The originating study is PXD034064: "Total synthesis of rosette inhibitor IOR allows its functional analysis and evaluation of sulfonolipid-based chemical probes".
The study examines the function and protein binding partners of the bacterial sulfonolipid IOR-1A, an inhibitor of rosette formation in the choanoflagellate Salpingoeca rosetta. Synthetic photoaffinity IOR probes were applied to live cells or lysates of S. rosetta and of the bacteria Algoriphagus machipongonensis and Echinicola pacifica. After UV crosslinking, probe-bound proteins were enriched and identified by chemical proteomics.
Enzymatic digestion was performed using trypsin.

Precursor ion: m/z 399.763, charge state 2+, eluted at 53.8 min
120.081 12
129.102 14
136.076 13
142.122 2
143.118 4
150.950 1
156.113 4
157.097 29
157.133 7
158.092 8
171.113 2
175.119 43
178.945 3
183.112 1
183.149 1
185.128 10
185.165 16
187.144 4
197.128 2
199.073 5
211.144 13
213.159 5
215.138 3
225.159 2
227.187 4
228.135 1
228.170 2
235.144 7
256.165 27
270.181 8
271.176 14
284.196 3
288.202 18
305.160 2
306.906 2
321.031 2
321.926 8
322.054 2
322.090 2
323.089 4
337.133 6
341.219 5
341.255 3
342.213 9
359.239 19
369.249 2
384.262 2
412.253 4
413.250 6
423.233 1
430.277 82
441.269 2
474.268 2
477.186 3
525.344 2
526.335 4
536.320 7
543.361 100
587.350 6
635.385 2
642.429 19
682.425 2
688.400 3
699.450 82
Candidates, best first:
#1 VGVLAALR	very high
Molecular formula: C36H67N11O9
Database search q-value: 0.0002
Organism: Salpingoeca rosetta
Observed mass: 797.511 Da
Fragment assignments:
543.361: y5
699.450: y7
430.277: y4
175.119: y1
157.097: b2
256.165: b3
642.429: y6
359.239: y3
288.202: y2
185.165: int. VL-CO
271.176: y2-NH3
129.102: a2
185.128: int. LA
342.213: y3-NH3
270.181: int. GVL
158.092: y1-NH3
157.133: int. LA-CO
413.250: y4-NH3
341.219: int. GVLA
213.159: int. VL
526.335: y5-NH3
284.196: int. VLA
341.255: a4
682.425: y7-NH3
369.249: b4
228.170: a3